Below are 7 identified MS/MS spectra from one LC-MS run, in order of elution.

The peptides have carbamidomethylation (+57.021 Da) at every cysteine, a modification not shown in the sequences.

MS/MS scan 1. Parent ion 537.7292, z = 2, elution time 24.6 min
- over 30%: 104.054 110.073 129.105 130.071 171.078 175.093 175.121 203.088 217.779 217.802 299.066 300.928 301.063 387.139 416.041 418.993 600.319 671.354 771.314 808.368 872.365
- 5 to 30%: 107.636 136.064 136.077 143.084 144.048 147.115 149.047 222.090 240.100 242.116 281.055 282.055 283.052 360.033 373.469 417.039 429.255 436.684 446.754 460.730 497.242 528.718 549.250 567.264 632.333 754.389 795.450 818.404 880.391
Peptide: MATGM(+15.99)DYNR, 0.90
Share of listed intensity explained: 28%
Measured neutral mass: 1073.444 Da
Fragment ions:
104.054 Imm-M
136.077 Imm-Y
175.093 a2
175.121 y1
203.088 b2
436.684 y7 2+
528.718 precursor-H2O 2+
549.250 y4-H2O
567.264 y4
771.314 y6
808.368 y7-CH4SO
872.365 y7

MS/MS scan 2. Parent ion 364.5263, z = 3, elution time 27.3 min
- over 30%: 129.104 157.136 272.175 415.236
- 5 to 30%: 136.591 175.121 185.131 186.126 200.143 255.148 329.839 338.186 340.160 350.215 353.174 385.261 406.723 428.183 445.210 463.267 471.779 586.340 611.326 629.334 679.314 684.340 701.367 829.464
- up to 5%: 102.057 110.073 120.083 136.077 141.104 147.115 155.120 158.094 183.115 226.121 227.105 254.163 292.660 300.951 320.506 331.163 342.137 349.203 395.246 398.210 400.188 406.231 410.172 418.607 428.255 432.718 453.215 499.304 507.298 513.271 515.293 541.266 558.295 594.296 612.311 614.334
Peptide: NIGKPEDYR, 0.90
Share of listed intensity explained: 15%
Measured neutral mass: 1090.557 Da
Fragment ions:
102.057 Imm-E
136.077 Imm-Y
158.094 y1-NH3
175.121 y1
200.143 a2
338.186 y2
340.160 y5 2+
395.246 b4-H2O
432.718 y7 2+
453.215 y3
679.314 y5

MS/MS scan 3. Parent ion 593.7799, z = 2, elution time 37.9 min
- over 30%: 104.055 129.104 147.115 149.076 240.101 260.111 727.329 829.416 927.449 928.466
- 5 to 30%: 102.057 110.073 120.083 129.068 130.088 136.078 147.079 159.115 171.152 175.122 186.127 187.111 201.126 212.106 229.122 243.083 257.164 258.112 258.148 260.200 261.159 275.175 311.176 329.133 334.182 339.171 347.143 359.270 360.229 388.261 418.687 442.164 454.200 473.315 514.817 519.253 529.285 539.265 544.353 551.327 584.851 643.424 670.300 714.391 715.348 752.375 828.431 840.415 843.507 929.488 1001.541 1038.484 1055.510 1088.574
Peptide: MQSIGMNSYR, 0.99
Share of listed intensity explained: 36%
Measured neutral mass: 1185.545 Da
Fragment ions:
104.055 Imm-M
136.078 Imm-Y
175.122 y1
243.083 b2-NH3
258.148 internal SIG
260.111 b2
329.133 b3-H2O
347.143 b3
519.253 y9-H2O 2+
539.265 y4
727.329 y6
840.415 y7
927.449 y8
1038.484 y9-NH3
1055.510 y9
Looks chimeric with: VSGDDAVAIVNK [z=2] - y1 147.115, b2 187.111, y2 261.159, y3 360.229, y4 473.315, y5 544.353, y6 643.424, y10 1001.541, y11 1088.574

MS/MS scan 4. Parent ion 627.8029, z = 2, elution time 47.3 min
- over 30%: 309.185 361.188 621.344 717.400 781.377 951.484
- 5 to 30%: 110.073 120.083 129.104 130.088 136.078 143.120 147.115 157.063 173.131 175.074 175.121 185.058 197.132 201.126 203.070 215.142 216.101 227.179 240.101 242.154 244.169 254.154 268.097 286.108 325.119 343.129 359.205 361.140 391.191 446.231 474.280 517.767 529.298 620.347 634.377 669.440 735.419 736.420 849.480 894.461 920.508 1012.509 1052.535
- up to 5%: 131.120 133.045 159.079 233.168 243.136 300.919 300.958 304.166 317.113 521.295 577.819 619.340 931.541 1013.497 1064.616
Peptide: DSTGICFIGER, 0.99
Share of listed intensity explained: 51%
Measured neutral mass: 1253.591 Da
Fragment ions:
120.083 Imm-F
133.045 Imm-C(cam)
159.079 internal TG
175.074 a2
175.121 y1
185.058 b2-H2O
203.070 b2
286.108 b3-H2O
304.166 y2
343.129 b4-H2O
361.140 b4
361.188 y3
391.191 y6 2+
517.767 y9-H2O 2+
621.344 y5
781.377 y6
894.461 y7
951.484 y8
1052.535 y9
Looks chimeric with: ALGHAAITLTNVPGSTLSR [z=3] - b3 242.154, y6 620.347, b7 634.377, y7 717.400

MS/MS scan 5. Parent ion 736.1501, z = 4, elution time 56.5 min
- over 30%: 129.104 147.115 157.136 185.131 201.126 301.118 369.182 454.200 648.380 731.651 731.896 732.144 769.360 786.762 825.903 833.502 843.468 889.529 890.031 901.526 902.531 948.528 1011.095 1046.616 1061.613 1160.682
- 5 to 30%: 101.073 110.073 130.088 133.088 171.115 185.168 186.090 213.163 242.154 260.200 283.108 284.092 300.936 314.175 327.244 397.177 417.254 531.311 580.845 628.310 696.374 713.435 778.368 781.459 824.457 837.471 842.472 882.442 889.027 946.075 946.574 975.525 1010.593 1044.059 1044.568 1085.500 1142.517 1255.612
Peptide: QGDIGIGTLHDFDGELIVIDGKPYQIK, 0.99
Share of listed intensity explained: 64%
Measured neutral mass: 2940.571 Da
Fragment ions:
101.073 a1
110.073 Imm-H
129.104 y1-H2O
130.088 y1-NH3
147.115 y1
171.115 internal IG
185.168 internal IV-CO
186.090 b2
213.163 internal IV
242.154 internal QI
260.200 y2
283.108 b3-H2O
284.092 b3-NH3
301.118 b3
397.177 b4-NH3
417.254 y7 2+
454.200 b5-NH3
531.311 y9 2+
580.845 y10 2+
648.380 y5
696.374 y18 3+
731.651 precursor-H2O 4+
731.896 precursor-NH3 4+
732.144 precursor-NH3 4+ iso1
769.360 b15-H2O 2+
778.368 b15 2+
786.762 y21 3+
824.457 y22 3+
825.903 b16-H2O 2+
833.502 y7
843.468 y23 3+
882.442 b17-H2O 2+
948.528 y8
975.525 y17 2+
1044.059 y18 2+
1044.568 y18 2+ iso1
1061.613 y9
1160.682 y10

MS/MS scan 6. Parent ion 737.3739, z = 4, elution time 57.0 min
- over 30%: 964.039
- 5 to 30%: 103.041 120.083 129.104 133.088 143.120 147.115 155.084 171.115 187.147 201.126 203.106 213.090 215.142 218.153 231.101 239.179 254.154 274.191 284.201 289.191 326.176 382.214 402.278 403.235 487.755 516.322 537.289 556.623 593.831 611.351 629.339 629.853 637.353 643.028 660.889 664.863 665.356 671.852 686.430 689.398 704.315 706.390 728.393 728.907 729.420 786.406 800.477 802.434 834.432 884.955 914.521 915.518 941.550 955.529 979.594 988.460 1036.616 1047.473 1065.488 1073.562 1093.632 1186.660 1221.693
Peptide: TEDEKTPYTITPDILGALHEDEAM(+15.99)LK, 0.90
Share of listed intensity explained: 22%
Measured neutral mass: 2945.466 Da
Fragment ions:
129.104 y1-H2O
147.115 y1
203.106 a2
213.090 b2-H2O
231.101 b2
556.623 y15 3+
671.852 y12 2+
704.315 b6
728.393 y13 2+
802.434 y15-CH4SO 2+
834.432 y15 2+
884.955 y16 2+
988.460 y8
1047.473 b9-H2O
1065.488 b9
1073.562 y19 2+
Looks chimeric with: GLLPGYRPELSLNNGIIEVR [z=3] - b2 171.115, y2 274.191, b3 284.201, y3 403.235, y4 516.322, y6 686.430, y7 800.477, y8 914.521

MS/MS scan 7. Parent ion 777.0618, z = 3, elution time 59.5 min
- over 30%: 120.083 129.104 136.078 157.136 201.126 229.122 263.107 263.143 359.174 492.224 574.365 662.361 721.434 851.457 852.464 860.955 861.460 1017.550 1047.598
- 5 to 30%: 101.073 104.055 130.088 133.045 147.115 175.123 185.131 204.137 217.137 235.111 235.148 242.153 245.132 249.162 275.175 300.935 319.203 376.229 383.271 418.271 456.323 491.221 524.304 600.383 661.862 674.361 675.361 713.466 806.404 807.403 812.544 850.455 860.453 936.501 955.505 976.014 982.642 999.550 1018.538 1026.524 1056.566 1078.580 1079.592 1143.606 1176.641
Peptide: KIPGMDLEAACSGFMFGVVTAK, 0.99
Share of listed intensity explained: 32%
Measured neutral mass: 2328.164 Da
Fragment ions:
104.055 Imm-M
120.083 Imm-F
129.104 y1-H2O
130.088 y1-NH3
133.045 Imm-C(cam)
147.115 y1
201.126 y2-NH3
319.203 y3
418.271 y4
574.365 y6
721.434 y7
852.464 y8
955.505 b9
999.550 y9
1056.566 y10
1143.606 y11

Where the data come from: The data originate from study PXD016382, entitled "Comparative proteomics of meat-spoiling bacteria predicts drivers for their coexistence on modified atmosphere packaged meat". Proteolysis: trypsin. Spectra from Q Exactive HF-X, fragmentation method HCD.